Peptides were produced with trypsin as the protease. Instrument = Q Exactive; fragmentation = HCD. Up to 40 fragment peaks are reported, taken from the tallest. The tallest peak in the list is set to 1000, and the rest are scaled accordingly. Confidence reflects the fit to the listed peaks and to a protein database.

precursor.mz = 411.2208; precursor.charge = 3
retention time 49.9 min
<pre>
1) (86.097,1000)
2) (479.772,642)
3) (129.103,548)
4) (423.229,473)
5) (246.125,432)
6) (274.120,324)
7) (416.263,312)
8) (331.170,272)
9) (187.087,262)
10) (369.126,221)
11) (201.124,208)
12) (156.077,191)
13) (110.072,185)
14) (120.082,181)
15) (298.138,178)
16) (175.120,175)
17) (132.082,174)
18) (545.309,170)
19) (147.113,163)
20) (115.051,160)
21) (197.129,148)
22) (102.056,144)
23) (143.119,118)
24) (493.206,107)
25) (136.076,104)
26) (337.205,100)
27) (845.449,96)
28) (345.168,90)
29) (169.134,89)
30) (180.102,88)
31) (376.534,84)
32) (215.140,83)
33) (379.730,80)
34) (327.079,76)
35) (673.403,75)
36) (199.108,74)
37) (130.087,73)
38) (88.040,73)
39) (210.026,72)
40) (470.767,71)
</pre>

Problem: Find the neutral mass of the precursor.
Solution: 1230.641 Da, obtained as 3 × (m/z − 1.00728).

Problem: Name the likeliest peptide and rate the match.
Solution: SWIGDKEGIAR 0.99

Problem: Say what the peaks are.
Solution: {"175.120": "y1", "416.263": "y4", "545.309": "y5", "673.403": "y6", "337.205": "y6(2+)", "845.449": "y8", "423.229": "y8(2+)", "479.772": "y9(2+)", "274.120": "b2", "470.767": "y9-H2O(2+)", "246.125": "a2", "86.097": "imm L/I", "88.040": "imm D", "102.056": "imm E"}

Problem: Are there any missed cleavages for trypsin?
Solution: 1; cleavage was missed after K6.

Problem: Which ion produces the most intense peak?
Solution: Peak at m/z 86.097, assigned imm L/I: the immonium ion of leucine or isoleucine.